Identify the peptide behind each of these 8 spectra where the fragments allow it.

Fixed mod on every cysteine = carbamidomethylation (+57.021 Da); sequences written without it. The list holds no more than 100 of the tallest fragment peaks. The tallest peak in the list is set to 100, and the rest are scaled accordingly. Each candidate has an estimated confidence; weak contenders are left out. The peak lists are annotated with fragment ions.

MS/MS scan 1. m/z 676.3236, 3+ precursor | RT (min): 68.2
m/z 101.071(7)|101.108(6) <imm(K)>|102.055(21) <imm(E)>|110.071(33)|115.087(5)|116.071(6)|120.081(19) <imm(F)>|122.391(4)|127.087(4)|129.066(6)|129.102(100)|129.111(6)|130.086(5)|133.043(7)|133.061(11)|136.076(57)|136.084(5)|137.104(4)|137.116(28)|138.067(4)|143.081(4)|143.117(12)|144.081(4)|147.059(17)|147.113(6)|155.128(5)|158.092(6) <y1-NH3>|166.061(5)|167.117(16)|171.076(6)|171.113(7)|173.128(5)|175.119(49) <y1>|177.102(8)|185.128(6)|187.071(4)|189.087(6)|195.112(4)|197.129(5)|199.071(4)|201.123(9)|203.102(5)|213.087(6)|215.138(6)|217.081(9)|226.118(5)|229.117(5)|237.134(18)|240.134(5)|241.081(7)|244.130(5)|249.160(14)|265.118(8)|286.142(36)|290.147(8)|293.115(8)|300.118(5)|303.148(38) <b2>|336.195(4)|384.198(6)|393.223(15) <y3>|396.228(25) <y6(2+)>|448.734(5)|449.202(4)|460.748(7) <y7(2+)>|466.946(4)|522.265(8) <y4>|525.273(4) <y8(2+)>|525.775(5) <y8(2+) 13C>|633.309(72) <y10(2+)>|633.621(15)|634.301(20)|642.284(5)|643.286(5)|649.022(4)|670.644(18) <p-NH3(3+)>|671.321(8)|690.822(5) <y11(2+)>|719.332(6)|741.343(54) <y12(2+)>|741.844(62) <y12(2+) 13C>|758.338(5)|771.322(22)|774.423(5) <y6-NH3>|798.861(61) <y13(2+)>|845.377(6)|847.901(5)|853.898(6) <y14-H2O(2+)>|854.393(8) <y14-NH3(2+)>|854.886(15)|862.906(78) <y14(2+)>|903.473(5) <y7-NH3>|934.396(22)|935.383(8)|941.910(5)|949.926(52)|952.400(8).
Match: [Carbamyl]-KMKDTDSEEEIREAFR
Estimated probability: 90%
Calculated monoisotopic mass: 2025.9426 Da | Order not shown by the fragments: K1-M2, S7-E8, I11-R12, A14-F15

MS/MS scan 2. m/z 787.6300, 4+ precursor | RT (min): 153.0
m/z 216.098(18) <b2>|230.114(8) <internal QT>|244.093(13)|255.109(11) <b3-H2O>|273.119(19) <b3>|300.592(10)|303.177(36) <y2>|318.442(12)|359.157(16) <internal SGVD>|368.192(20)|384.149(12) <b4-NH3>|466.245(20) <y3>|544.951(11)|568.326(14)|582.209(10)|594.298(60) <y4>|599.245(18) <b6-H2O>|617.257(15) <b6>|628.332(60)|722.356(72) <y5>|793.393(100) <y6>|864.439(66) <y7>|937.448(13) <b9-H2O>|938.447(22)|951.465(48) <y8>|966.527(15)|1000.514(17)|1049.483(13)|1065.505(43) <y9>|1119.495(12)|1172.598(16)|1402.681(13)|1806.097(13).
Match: QSGQTDPLQKEELQSGVDAANSAAQQYQR
Estimated probability: 90%
Calculated monoisotopic mass: 3146.4865 Da | Order not shown by the fragments: Q1-S2, Q4-D6, P7-A20, Q28-R29

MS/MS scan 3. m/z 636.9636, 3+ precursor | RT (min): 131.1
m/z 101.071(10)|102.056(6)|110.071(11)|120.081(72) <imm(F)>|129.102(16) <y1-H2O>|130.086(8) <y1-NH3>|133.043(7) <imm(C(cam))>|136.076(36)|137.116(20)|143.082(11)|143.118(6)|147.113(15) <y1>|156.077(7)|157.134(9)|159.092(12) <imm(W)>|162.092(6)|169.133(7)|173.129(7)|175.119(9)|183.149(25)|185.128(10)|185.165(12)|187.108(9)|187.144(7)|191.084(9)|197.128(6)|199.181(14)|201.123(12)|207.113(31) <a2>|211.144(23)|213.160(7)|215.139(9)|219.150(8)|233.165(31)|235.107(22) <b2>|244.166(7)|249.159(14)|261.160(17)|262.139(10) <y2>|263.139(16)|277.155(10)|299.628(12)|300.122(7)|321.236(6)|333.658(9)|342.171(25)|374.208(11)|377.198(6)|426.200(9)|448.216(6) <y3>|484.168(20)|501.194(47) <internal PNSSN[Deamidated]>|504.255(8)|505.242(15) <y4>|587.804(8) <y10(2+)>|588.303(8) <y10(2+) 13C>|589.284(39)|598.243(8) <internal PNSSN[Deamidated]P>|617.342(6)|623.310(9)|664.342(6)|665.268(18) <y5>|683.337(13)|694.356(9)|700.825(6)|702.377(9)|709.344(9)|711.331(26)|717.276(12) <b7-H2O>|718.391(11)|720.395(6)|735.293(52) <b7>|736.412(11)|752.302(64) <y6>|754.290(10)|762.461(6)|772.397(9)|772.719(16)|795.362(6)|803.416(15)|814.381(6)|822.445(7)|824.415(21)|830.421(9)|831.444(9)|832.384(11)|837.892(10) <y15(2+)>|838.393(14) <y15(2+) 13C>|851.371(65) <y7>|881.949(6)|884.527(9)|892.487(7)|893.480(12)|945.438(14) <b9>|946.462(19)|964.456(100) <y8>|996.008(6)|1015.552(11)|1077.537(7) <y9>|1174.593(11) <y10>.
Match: FSPNSSN[Deamidated]PIIVSCGWDK
Estimated probability: 50%
Not ruled out: FSPN[Deamidated]SSNPIIVSCGWDK (confidence 45%)
The fragments leave the site open.

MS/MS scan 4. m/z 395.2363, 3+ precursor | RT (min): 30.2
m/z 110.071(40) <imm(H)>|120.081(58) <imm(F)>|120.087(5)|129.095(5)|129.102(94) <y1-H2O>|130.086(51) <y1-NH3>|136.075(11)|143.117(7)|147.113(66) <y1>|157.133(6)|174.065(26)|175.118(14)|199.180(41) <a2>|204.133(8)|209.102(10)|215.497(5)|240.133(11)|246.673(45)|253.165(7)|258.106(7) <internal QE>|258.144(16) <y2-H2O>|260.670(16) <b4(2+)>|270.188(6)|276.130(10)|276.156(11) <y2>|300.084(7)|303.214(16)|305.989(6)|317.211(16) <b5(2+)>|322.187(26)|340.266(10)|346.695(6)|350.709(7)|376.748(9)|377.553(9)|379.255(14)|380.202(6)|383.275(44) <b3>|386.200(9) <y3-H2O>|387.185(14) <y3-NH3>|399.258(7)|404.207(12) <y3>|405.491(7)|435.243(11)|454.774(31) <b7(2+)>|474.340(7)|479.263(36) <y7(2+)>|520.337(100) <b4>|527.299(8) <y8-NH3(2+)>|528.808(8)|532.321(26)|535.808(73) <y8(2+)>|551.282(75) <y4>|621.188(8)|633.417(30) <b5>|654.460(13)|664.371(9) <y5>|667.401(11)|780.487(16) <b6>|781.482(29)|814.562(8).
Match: LIRHLFQEK
Estimated probability: 99%
Calculated monoisotopic mass: 1182.6873 Da | Order not shown by the fragments: none

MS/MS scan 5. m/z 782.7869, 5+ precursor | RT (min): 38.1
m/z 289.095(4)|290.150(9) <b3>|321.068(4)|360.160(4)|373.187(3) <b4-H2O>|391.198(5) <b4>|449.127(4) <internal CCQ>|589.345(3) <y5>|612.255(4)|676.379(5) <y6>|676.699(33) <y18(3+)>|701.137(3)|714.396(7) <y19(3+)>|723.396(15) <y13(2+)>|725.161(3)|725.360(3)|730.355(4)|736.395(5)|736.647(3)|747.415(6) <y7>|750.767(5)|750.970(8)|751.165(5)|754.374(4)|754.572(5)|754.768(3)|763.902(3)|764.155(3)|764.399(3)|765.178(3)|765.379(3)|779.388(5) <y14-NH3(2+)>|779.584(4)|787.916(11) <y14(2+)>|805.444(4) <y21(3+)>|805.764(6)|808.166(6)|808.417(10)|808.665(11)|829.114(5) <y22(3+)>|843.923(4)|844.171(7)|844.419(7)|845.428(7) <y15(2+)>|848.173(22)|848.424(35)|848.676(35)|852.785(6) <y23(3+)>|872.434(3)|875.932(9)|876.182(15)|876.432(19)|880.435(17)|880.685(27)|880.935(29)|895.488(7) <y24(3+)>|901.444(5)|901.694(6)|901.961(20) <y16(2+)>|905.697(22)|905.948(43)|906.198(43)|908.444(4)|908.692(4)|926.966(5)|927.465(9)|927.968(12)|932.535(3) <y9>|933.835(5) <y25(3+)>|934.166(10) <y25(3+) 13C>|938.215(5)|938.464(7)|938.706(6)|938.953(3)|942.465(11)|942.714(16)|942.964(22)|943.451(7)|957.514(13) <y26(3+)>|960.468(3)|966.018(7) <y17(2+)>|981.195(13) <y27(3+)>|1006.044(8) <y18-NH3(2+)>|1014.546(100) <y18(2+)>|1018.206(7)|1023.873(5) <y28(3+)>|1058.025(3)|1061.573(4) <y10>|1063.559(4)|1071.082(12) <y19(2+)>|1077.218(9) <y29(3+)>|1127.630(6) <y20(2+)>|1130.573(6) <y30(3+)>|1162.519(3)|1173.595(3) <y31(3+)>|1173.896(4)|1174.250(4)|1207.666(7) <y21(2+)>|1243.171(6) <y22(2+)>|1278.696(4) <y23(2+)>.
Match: AAFTECCQAADKAACLLPKLDELRDEGKASSAKQR selected as M+1
Estimated probability: 90%
Calculated monoisotopic mass: 3907.8979 Da | Order not shown by the fragments: A1-F3, L23-D25, G27-K28, S31-R35

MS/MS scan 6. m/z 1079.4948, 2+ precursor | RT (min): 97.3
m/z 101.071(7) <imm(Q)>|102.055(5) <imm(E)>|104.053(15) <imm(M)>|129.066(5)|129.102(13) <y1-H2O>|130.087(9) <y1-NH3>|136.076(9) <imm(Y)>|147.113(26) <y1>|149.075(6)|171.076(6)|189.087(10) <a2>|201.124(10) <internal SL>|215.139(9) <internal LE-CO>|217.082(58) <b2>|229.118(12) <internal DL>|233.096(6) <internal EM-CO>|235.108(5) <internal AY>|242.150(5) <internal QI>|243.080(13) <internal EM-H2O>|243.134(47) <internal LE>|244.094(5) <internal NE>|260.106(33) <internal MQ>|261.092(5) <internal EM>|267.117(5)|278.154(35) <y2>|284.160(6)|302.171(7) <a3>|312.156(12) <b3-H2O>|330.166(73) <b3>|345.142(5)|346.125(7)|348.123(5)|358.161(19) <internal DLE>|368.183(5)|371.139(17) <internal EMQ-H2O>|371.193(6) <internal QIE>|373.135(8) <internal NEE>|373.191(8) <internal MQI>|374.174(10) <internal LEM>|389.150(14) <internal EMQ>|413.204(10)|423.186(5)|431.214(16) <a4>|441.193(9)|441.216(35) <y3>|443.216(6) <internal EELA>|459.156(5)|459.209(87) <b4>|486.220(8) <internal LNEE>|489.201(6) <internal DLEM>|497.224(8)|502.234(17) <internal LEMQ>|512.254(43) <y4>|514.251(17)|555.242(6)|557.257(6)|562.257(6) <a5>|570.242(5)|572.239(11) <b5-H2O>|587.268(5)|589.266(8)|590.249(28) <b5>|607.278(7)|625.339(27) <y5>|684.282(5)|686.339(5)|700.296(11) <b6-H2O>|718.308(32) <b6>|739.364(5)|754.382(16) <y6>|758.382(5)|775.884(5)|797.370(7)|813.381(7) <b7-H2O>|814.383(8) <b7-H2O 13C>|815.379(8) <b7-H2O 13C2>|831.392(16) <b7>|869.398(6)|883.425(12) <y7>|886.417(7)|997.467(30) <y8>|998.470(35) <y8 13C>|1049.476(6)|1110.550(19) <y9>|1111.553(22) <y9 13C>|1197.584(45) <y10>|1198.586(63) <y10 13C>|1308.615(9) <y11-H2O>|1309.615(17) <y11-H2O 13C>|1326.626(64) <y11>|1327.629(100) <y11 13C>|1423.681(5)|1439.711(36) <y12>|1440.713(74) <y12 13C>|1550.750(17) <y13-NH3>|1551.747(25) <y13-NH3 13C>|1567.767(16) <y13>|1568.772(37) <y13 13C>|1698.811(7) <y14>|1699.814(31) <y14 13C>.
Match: TDLEMQIESLNEELAYMK selected as M+1
Estimated probability: 90%
Calculated monoisotopic mass: 2156.0017 Da | Order not shown by the fragments: T1-D2

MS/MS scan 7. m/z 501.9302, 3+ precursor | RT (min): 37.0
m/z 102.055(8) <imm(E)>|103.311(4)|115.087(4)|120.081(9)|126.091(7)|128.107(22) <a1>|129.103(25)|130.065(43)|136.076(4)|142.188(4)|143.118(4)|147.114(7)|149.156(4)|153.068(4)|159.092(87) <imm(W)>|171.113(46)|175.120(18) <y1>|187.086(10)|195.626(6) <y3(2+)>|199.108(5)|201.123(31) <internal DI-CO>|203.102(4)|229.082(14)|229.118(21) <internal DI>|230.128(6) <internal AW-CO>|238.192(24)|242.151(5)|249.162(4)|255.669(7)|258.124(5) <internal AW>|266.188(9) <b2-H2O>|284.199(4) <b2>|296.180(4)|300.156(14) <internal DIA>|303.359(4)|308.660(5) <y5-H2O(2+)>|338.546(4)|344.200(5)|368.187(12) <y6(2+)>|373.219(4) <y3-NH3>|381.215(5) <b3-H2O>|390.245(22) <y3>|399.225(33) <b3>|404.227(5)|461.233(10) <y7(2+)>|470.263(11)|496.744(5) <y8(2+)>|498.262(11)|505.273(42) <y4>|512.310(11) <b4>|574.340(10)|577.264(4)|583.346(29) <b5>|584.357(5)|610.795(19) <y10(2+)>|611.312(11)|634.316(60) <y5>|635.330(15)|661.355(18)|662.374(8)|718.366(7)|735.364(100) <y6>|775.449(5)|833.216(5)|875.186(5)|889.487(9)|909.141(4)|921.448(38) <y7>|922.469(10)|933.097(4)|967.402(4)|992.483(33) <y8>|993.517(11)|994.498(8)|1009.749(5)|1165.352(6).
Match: [Acetyl]-IKDIAWTEDSKR
Estimated probability: 99%
Calculated monoisotopic mass: 1502.7729 Da | Order not shown by the fragments: I1-K2, S10-K11

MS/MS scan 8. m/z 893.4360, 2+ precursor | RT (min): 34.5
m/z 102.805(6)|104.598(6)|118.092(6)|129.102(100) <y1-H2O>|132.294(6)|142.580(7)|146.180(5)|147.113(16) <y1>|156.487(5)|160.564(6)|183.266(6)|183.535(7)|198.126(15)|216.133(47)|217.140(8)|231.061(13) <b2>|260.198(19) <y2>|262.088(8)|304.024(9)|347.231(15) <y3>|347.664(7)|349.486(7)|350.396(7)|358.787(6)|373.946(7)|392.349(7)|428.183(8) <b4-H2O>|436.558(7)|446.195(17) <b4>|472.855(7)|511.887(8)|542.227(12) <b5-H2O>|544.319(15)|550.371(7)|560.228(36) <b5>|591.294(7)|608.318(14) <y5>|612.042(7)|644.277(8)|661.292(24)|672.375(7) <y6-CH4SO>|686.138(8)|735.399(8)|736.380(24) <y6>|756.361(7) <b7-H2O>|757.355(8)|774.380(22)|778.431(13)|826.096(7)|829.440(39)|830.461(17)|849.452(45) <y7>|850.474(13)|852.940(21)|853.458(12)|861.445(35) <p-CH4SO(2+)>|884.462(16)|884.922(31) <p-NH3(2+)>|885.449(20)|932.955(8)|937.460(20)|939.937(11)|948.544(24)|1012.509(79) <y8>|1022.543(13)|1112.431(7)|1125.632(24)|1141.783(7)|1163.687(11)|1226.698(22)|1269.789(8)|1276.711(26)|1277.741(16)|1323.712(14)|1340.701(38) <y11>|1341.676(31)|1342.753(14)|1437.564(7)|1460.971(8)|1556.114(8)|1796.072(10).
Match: DDSKNTLYLQM[Oxidation]NSLK
Estimated probability: 99%
Calculated monoisotopic mass: 1784.8615 Da | Order not shown by the fragments: S3-K4, T6-L7, M11-N12

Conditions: The sample analysed here came from Homo sapiens. The digesting enzyme was trypsin. The technique used to fragment the peptides was HCD.